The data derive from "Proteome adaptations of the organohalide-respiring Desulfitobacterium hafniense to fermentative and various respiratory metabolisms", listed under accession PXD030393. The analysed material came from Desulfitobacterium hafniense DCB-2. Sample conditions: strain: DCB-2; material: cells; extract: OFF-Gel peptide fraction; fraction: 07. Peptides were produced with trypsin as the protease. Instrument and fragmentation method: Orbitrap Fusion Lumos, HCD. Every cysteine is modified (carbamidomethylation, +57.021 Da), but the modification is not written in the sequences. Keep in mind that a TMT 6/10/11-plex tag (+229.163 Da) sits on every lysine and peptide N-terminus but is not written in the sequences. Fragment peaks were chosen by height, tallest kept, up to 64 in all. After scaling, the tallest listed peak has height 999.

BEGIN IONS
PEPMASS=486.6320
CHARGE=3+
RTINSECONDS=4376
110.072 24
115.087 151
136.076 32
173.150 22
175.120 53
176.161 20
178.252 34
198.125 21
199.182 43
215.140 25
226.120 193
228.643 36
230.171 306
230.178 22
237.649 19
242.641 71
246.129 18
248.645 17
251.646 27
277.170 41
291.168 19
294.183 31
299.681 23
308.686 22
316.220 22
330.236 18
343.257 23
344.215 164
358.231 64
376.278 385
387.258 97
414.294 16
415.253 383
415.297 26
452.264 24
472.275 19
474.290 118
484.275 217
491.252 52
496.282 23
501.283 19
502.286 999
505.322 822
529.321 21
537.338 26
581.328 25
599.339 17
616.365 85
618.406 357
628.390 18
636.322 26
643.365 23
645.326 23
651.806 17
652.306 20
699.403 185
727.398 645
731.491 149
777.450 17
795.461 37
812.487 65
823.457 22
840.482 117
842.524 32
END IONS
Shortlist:
1. NASPQLIEK	99%
Modified residues: only the fixed ones
Calculated mass: 1456.8655 Da
Share of listed intensity explained: 80%
Species: Desulfitobacterium hafniense
Marked peaks: 198.125 -> internal PQ-CO, 226.120 -> internal PQ, 230.171 -> whole tag, 316.220 -> a1, 344.215 -> b1, 376.278 -> y1, 387.258 -> a2, 415.253 -> b2, 474.290 -> a3, 484.275 -> b3-H2O, 502.286 -> b3, 505.322 -> y2, 581.328 -> b4-H2O, 599.339 -> b4, 618.406 -> y3, 699.403 -> a5, 727.398 -> b5, 731.491 -> y4, 812.487 -> a6, 823.457 -> b6-NH3, 840.482 -> b6, 842.524 -> y5-NH3